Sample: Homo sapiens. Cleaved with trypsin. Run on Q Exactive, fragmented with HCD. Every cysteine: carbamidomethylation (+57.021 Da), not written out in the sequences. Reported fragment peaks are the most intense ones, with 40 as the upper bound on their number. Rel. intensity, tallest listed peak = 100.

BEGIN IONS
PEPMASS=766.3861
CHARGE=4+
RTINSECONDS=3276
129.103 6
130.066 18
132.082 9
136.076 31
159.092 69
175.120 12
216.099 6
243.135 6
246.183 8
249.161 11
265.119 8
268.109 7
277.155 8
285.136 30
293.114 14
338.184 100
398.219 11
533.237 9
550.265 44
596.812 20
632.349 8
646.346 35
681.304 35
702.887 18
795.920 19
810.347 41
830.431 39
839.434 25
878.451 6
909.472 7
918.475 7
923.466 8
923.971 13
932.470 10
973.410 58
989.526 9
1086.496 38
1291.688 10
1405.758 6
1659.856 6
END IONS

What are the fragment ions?
175.12 -> y(1), 338.18 -> y(2), 550.27 -> y(4), 681.30 -> y(5), 810.35 -> y(6), 973.41 -> y(7), 1086.50 -> y(8), 285.14 -> b(2), 398.22 -> b(3), 878.45 -> b(7), 596.81 -> b(10)^2, 1291.69 -> b(11), 646.35 -> b(11)^2, 702.89 -> b(12)^2, 795.92 -> b(14)^2, 839.43 -> b(15)^2, 932.47 -> b(16)^2, 533.24 -> y(4)-NH3, 1659.86 -> b(15)-H2O, 830.43 -> b(15)-H2O^2, 923.47 -> b(16)-H2O^2, 923.97 -> b(16)-NH3^2, 243.14 -> int(EI), 249.16 -> int(LY-CO), 265.12 -> int(YE-CO), 277.16 -> int(LY), 293.11 -> int(YE), 136.08 -> Y immonium, 159.09 -> W immonium

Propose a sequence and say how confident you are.
FHLTEIHSLNVLEGSWILYEMPN[Deamidated]YR
Assignment confidence: secure

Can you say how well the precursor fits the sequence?
The calculated m/z comes out at 766.3825, for an error of +4.7 ppm.

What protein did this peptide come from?
Gamma-crystallin B (CRYGB, P07316), residues 117 to 141.

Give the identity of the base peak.
Ion y(2) is the peak at m/z 338.184: the last 2 residues (YR), charge 1+.

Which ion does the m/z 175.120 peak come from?
That's y(1) at m/z 175.120, in other words the last residue (R), charge 1+.